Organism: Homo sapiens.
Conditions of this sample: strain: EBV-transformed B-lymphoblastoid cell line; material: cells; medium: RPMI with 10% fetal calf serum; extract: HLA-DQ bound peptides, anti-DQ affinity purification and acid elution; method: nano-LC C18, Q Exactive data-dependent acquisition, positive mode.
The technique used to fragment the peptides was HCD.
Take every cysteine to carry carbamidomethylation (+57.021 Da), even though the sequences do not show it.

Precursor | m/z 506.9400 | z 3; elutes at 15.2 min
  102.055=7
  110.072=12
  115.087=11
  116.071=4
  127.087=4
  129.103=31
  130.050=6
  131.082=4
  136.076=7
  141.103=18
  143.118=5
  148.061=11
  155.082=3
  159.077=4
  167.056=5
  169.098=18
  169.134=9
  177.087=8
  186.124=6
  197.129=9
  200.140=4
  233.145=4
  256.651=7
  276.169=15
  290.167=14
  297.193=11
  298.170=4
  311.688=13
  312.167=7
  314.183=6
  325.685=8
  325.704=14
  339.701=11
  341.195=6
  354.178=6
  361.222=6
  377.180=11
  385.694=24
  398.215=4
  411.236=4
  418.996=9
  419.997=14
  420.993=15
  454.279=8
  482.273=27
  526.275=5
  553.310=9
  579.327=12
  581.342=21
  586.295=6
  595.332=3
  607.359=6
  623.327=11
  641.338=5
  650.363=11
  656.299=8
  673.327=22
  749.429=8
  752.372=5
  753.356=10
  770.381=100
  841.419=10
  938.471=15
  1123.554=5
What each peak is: 148.061 = y1 +E; 586.295 = y5; 673.327 = y6 +S; 770.381 = y7 +P; 385.694 = y7 2+; 841.419 = y8 +A; 938.471 = y9 +P; 1123.554 = y12 +GGA; 197.129 = b2 +VP; 581.342 = b7; 339.701 = b8 2+ +P; 749.429 = b9 +A; 130.050 = y1-H2O; 656.299 = y6-NH3; 752.372 = y7-H2O; 753.356 = y7-NH3; 377.180 = y7-NH3 2+; 169.134 = a2; 127.087 = internal-GP-CO; 141.103 = internal-PA-CO; 155.082 = internal-GP; 169.098 = internal-PA; 186.124 = internal-KG; 200.140 = internal-AK; 297.193 = internal-PAK; 314.183 = internal-AKGG; 341.195 = internal-PSR; 398.215 = internal-PSRG; 411.236 = internal-PAKGG; 482.273 = internal-PAKGGA; 623.327 = internal-PSRGPQ; 102.055 = imm E
Best hit: VPAKGGAPAPSRGPQE
Match confidence: near certain
Modifications: none | Formula: C65H107N21O21 | Bonds covered: 8 of 15 | Taxon: Homo sapiens | Residues whose order the peaks leave open: V1-P2, A3-K4, G5-A7, R12-Q15